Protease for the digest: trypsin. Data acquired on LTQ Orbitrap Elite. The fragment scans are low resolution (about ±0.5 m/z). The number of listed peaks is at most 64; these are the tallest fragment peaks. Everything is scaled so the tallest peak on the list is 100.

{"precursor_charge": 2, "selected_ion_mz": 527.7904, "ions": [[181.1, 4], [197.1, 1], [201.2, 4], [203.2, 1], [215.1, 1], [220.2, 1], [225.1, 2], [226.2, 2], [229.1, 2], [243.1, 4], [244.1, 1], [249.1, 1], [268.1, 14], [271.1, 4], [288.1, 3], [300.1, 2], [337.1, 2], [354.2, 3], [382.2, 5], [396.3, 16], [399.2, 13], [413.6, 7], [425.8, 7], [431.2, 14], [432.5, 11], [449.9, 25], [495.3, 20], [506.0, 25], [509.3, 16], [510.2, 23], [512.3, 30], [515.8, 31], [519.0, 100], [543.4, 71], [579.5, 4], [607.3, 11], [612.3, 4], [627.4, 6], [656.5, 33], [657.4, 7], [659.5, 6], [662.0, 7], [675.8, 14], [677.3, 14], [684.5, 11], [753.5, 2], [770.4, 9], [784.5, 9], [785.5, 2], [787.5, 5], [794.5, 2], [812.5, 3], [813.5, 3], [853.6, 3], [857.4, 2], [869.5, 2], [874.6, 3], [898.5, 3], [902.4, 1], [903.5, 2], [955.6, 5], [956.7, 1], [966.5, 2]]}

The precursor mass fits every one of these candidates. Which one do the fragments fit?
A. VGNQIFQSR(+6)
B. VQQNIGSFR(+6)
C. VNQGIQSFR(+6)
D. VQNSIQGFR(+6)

Final answer: A, VGNQIFQSR(+6). Counting the matched b and y ions gives 15 for A, 3 for B, 7 for C and 3 for D.

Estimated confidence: confident
Interpreted peaks: 181.1 [y1]; 268.1 [y2]; 271.1 [b3]; 382.2 [b4-NH3]; 396.3 [y3]; 399.2 [b4]; 449.9 [y7++]; 495.3 [b5-NH3]; 512.3 [b5]; 519.0 [precursor-H2O++]; 543.4 [y4]; 656.5 [y5]; 657.4 [y5 isotope]; 659.5 [b6]; 770.4 [b7-NH3]; 784.5 [y6]; 785.5 [y6 isotope]; 787.5 [b7]; 857.4 [b8-NH3]; 874.6 [b8]; 898.5 [y7]; 955.6 [y8]; 956.7 [y8 isotope]